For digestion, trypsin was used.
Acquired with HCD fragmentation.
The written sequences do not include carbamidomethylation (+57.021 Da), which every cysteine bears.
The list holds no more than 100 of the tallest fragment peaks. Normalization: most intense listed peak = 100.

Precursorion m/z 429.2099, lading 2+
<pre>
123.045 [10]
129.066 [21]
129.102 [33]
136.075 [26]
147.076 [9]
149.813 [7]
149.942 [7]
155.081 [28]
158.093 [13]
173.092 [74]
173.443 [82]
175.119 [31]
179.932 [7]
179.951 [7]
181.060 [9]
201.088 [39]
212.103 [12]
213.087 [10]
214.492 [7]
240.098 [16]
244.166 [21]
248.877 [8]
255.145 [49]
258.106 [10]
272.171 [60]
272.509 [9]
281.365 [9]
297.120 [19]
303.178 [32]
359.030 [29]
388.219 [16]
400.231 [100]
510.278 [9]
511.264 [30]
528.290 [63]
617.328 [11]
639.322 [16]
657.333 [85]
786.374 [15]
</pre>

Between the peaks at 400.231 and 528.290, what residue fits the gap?
The residue matching the gap of 128.059 is glutamine (Q), residue mass 128.059.

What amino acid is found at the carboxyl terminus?
R (arginine).

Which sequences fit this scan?
- AEEQGAPR: firm, 99%

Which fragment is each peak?
m/z 129.066: int GA
m/z 158.093: y1-NH3
m/z 173.092: a2
m/z 175.119: y1
m/z 201.088: b2
m/z 255.145: y2-NH3
m/z 272.171: y2
m/z 400.231: y4
m/z 511.264: y5-NH3
m/z 528.290: y5
m/z 639.322: y6-H2O
m/z 657.333: y6
m/z 786.374: y7

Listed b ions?
b2.

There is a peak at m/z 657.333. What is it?
m/z 657.333 is identified as y6, representing the last 6 residues (EQGAPR), charge 1+.

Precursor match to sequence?
Computed m/z 429.2092, giving +1.6 ppm error.

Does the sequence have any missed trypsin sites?
No, none.